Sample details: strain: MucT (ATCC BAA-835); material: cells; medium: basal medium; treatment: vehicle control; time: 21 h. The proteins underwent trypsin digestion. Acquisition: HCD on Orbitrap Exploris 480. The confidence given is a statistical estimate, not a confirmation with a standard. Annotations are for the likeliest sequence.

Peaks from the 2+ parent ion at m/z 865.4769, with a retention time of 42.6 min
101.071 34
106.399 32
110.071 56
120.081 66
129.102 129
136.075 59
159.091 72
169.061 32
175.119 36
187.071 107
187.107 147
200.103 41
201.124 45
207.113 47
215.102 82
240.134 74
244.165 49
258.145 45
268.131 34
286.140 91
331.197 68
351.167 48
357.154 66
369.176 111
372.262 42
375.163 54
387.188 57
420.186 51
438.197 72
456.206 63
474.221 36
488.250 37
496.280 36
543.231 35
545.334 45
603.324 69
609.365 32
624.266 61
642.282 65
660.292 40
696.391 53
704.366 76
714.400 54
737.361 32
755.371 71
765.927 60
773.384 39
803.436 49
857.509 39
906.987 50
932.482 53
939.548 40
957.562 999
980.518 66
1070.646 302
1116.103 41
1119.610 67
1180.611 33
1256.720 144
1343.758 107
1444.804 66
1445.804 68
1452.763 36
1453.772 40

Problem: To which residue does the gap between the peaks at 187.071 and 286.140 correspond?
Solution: gap=99.069; residue=valine (V); residue mass=99.068

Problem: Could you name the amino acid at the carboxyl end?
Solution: K, lysine.

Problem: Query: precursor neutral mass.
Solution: In daltons, 1728.939, from (m/z − 1.00728) × 2.

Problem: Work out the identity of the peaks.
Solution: {"244.165": "y2+", "331.197": "y3+", "545.334": "y5+", "957.562": "y9+", "1070.646": "y10+", "1256.720": "y11+", "1343.758": "y12+", "1444.804": "y13+", "187.071": "b2+", "286.140": "b3+", "387.188": "b4+", "474.221": "b5+", "773.384": "b7+", "129.102": "y1-H2O+", "939.548": "y9-H2O+", "714.400": "y13-NH3++", "169.061": "b2-H2O+", "268.131": "b3-H2O+", "369.176": "b4-H2O+", "456.206": "b5-H2O+", "642.282": "b6-H2O+", "755.371": "b7-H2O+", "258.145": "a3+", "201.124": "internal VT", "357.154": "internal TSW-H2O", "375.163": "internal TSW", "488.250": "internal TSWL", "159.091": "Imm-W", "1445.804": "y13+ isotope"}

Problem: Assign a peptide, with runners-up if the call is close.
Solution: EGVTSWLPTTLTLSPK
Certainty: 99%